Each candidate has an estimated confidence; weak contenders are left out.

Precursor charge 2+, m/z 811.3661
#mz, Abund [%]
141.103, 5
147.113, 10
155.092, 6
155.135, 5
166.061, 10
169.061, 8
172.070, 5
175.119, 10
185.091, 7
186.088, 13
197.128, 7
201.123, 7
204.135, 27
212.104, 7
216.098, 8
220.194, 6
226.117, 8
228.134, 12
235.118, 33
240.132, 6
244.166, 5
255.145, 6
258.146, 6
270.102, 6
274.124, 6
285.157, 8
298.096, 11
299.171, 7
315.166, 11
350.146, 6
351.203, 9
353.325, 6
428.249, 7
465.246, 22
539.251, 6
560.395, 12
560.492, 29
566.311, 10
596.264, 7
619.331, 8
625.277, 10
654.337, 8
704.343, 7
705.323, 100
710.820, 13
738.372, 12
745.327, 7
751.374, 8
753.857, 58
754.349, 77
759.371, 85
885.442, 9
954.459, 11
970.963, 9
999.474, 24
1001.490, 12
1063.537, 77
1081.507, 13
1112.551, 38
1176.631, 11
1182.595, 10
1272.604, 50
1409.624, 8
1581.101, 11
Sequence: DPHC[Carbamidomethyl]LNFLC[Carbamidomethyl]NFGK (high)
Monoisotopic mass: 1620.7177 Da
Precursor error: -0.0 ppm
Matched intensity: 38%
Order taken from the database: none
Labelled peaks: 147.113: y1 | 185.091: a2 | 204.135: y2 | 350.146: b3 | 351.203: y3 | 465.246: y4 | 625.277: y5 | 705.323: y11++ | 738.372: y6 | 745.327: y12-NH3++ | 753.857: y12++ | 885.442: y7 | 999.474: y8 | 1112.551: y9 | 1272.604: y10 | 1409.624: y11

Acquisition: The biological source of the sample is Homo sapiens. Fragment ions were generated by HCD.